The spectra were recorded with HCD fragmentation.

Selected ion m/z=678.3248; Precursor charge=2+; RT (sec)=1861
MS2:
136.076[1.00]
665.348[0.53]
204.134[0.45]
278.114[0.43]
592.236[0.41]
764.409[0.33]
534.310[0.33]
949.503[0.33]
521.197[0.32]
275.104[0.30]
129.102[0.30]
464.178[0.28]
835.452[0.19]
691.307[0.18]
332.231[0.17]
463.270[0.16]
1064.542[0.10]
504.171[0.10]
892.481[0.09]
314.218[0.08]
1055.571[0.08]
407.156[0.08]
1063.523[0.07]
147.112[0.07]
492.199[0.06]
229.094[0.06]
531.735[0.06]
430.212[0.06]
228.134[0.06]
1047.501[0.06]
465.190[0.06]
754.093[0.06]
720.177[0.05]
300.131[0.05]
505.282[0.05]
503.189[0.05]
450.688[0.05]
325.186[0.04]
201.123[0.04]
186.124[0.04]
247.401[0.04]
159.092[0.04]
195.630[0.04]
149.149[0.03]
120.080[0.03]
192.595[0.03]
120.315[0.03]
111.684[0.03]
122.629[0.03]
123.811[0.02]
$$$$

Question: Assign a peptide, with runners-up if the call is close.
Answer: {"[Acetyl]-SYNGGAVMAMKGK": "high"}

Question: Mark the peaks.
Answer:
147.11	y1
204.13	y2
332.23	y3
463.27	y4
534.31	y5
665.35	y6
764.41	y7
835.45	y8
892.48	y9
949.50	y10
1063.52	y11
407.16	b3
464.18	b4
521.20	b5
592.24	b6
691.31	b7
129.10	y1-18
186.12	y2-18
314.22	y3-18
275.10	b2-18
503.19	b5-18
504.17	b5-17
228.13	internal GAV
229.09	internal NGG
278.11	internal YN
300.13	internal NGGA
136.08	imm. Y

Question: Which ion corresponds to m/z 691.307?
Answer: What appears at m/z 691.307 is b7, namely the first 7 residues (SYNGGAV), charge 1+.